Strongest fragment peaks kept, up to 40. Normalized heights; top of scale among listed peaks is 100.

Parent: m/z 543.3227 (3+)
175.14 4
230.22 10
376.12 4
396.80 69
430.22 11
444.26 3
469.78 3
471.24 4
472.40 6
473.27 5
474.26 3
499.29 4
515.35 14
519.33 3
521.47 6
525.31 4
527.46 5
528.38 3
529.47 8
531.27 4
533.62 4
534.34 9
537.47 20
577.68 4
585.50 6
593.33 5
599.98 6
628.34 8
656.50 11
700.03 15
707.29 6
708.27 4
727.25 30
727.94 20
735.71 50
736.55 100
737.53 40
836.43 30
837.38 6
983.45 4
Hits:
* [TMT6plex]-SIYNEFLK[TMT6plex]R (prob. 0.99)
Modified residues: a TMT 6/10/11-plex tag on the N-terminus and a TMT 6/10/11-plex tag on K8
Precursor error: -2.2 ppm
Measured neutral mass: 1626.946 Da
Order not fixed by the main ion series: L7-K8
Explained peaks: 396.80: y4(2+), 727.25: b8(2+), 836.43: b5, 537.47: parent-H2O(3+), 515.35: y2-NH3, 430.22: b2, 656.50: y8(2+), 628.34: y3-NH3, 837.38: b5+i, 599.98: y7(2+), 707.29: b4, 593.33: b3, 983.45: b6, 175.14: y1

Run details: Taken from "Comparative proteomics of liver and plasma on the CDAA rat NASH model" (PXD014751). This sample is of Rattus norvegicus origin. Conditions of this sample: strain: Han Wistar (RjHan:WI); time: 12 weeks on diet; diet: CDAA and CSAA animals mixed in one TMT plex. Digestion was done with trypsin. Acquisition: CID on Orbitrap Fusion Lumos. Fragment m/z values are accurate only to about 0.5.